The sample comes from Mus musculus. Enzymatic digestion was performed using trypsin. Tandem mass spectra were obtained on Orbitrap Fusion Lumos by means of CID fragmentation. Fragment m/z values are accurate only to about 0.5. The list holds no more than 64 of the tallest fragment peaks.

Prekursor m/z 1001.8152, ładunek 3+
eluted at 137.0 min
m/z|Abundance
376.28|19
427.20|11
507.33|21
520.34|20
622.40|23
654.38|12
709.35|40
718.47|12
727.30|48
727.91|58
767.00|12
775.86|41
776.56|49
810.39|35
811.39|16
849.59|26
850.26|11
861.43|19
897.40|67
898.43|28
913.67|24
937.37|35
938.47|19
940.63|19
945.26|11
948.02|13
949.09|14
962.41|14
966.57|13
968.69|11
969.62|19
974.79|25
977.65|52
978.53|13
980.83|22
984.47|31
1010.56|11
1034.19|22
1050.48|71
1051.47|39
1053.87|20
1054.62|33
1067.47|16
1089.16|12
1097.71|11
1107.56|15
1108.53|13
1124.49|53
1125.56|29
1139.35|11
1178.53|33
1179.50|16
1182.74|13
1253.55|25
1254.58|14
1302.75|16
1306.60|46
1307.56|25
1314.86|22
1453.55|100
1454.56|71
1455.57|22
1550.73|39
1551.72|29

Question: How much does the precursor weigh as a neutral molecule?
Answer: Subtract 1.00728 from the m/z and multiply the result by 3: 3002.424 Da.

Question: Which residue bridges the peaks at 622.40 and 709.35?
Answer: The match is serine (S): gap 86.95, residue mass 87.03.

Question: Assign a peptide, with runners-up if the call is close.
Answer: [TMT6plex]-M[Oxidation]EGGSTEIGAQM[Oxidation]PSLEGGLSTSDMK[TMT6plex]
Confidence: near certain, 99%

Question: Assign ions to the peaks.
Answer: 376.28 y1; 507.33 y2; 622.40 y3; 709.35 y4; 810.39 y5; 897.40 y6; 1010.56 y7; 1067.47 y8; 1124.49 y9; 1253.55 y10; 1550.73 y13; 849.59 y14²⁺; 913.67 y15²⁺; 949.09 y16²⁺; 977.65 y17²⁺; 1034.19 y18²⁺; 937.37 b7; 1050.48 b8; 1178.53 b10; 1306.60 b11; 1453.55 b12; 940.63 b16²⁺; 1053.87 b19²⁺; 1097.71 b20²⁺; 1314.86 b24²⁺; 1182.74 b22-H2O²⁺; 718.47 b12-H2O²⁺ or y12-H2O²⁺; 727.30 y12²⁺ or b12²⁺; 767.00 b13-H2O²⁺ or y13-H2O²⁺; 775.86 y13²⁺ or b13²⁺; 1107.56 b9 or y9-NH3; 811.39 y5 M+1; 898.43 y6 M+1; 938.47 b7 M+1; 1051.47 b8 M+1; 1125.56 y9 M+1; 1179.50 b10 M+1; 1254.58 y10 M+1; 1307.56 b11 M+1; 1454.56 b12 M+1; 1551.72 y13 M+1

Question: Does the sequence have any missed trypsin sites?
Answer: Zero.

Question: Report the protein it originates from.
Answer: AHNAK nucleoprotein (Ahnak, E9Q616), residues 5028 to 5052.